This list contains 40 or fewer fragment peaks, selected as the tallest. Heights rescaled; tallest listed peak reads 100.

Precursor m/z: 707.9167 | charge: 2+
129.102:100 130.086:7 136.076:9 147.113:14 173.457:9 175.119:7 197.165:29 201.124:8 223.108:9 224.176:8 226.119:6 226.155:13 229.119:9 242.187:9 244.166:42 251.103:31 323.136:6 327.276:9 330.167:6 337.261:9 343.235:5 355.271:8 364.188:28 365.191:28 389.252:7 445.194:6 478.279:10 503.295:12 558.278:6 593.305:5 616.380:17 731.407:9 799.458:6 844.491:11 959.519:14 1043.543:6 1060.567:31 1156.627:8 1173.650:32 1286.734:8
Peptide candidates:
1. KIITDLDLNNKK [low]
2. KLITDLDLNNKK [low]
The I/L forms fit the peaks equally well.
Precursor neutral mass: 1413.819 Da
Labelled peaks for the leading candidate: 129.102 -> y1-H2O, 130.086 -> y1-NH3, 147.113 -> y1, 224.176 -> b2-H2O, 242.187 -> b2, 327.276 -> a3, 330.167 -> internal-ITD, 337.261 -> b3-H2O, 355.271 -> b3, 389.252 -> y3, 445.194 -> internal-TDLD, 503.295 -> y4, 616.380 -> y5, 731.407 -> y6, 799.458 -> b7, 844.491 -> y7, 959.519 -> y8, 1043.543 -> y9-NH3, 1060.567 -> y9, 1156.627 -> y10-NH3, 1173.650 -> y10, 1286.734 -> y11

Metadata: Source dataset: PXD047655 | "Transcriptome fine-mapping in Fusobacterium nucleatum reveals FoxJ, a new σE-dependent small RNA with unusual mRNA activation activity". The sample comes from Fusobacterium nucleatum subsp. nucleatum ATCC 23726. Conditions of this sample: strain: ATCC 23726; material: cells; genome: NZ_CP028109.1. Proteolytic enzyme: trypsin. For these measurements the instrument was Orbitrap Fusion and fragmentation was done by HCD.